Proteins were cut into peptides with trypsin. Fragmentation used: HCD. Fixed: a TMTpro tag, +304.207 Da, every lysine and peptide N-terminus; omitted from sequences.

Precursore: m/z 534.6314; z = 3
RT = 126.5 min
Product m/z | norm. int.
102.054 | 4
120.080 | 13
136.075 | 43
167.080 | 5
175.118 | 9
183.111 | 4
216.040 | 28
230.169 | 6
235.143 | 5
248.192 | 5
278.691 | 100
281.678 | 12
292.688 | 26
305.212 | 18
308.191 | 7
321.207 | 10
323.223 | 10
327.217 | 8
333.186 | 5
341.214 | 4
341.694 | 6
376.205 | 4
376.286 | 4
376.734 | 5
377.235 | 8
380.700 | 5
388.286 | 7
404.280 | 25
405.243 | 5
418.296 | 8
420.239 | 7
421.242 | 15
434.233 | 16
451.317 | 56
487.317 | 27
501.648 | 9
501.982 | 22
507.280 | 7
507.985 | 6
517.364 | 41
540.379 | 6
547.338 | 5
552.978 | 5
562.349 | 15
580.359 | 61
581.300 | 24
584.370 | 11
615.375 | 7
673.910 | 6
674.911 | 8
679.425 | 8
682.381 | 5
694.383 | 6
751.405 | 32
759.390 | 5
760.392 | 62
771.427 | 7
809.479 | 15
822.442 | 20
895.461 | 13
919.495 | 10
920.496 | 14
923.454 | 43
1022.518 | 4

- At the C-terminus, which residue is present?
  K, that is, lysine.

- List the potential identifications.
  1) VLY(ph)YVEK (0.99)

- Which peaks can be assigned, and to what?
  102.054 imm(E); 136.075 imm(Y); 216.040 imm(Y(ph)); 281.678 y2-H2O++; 305.212 whole tag; 376.286 a1; 404.280 b1; 451.317 y1; 517.364 b2; 562.349 y2-H2O; 580.359 y2; 679.425 y3; 760.392 b3; 895.461 a4; 923.454 b4; 1022.518 b5

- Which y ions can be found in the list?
  y1, y2 and y3.